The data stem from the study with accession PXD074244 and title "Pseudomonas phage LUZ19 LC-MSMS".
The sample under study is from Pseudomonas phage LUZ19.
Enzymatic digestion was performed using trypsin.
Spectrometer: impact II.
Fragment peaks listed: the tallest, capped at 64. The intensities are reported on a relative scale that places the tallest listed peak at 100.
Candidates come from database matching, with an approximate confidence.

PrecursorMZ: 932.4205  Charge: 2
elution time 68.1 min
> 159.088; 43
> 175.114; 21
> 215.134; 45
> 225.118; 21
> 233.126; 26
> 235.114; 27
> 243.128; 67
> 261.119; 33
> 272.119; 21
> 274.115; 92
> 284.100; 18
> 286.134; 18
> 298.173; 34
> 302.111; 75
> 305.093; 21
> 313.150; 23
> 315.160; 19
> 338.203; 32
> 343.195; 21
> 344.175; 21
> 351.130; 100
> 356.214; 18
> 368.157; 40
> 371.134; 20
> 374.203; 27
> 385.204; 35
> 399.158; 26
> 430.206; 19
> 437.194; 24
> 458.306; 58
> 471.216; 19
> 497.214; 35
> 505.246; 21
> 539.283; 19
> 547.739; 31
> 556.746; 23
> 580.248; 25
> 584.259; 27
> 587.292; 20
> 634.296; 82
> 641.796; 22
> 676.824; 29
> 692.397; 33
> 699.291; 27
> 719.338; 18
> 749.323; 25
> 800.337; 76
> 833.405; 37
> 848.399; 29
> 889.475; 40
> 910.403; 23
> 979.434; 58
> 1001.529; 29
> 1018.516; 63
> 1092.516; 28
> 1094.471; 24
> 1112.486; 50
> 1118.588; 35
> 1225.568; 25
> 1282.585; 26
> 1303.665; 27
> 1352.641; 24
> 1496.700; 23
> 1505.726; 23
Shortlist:
1) MAPHFDTPSQIGVDWY (99%)
Modified residues: none
Monoisotopic mass: 1862.8298 Da
Precursor error: -1.8 ppm
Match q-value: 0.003
Protein match: Internal virion protein (gp36, A9J7C3)
Position in protein: 877-892
Specificity: one end was not made by the enzyme
Order not shown by the fragments: M1-H4, P8-Q10, V13-D14, W15-Y16
Labelled peaks:
* 800.337 = b7
* 1112.486 = b10
* 368.157 = y2
* 547.739 = b10-H2O++
* 584.259 = b5
* 699.291 = b6
* 1282.585 = b12
* 1225.568 = b11
* 437.194 = b4
* 1094.471 = b10-H2O
* 1496.700 = b14
* 556.746 = b10++
* 641.796 = b12++